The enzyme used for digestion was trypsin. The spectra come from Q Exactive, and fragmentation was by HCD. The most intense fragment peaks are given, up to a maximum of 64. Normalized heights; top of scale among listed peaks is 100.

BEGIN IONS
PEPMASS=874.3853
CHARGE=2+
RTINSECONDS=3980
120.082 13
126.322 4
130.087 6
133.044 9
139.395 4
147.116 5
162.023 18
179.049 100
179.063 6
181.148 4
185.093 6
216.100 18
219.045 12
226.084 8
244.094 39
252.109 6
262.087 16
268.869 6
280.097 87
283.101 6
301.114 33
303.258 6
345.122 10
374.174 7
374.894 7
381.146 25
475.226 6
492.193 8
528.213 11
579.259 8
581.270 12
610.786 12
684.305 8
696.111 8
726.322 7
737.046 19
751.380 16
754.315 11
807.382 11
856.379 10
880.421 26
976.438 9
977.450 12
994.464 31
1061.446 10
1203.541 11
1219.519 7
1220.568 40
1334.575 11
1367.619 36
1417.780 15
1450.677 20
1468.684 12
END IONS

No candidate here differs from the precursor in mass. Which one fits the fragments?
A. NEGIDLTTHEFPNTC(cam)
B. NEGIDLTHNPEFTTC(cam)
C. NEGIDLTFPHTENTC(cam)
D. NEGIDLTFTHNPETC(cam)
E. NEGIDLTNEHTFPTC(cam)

Chosen: B (NEGIDLTHNPEFTTC(cam)). Tally of matched b and y ions: 7 for A, 16 for B, 7 for C, 7 for D and 7 for E.

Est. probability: 99%
Fragment ions: y1 179.049, y2 280.097, b11 1220.568, b2 244.094, b12 1367.619, b3 301.114, b9 994.464, b8 880.421, y3 381.146, b13-H2O 1450.677, a2 216.100, y2-H2O 262.087, imm. F 120.082, b9-NH3 977.450, b11(2+) 610.786, b13 1468.684, y6 754.315, y11 1334.575, y4 528.213, b11-NH3 1203.541, imm. C(cam) 133.044, b9-H2O 976.438, b2-H2O 226.084, b12(2+) 684.305, y10 1219.519, int PEF 374.174, b7-NH3 726.322, b3-H2O 283.101, int HN 252.109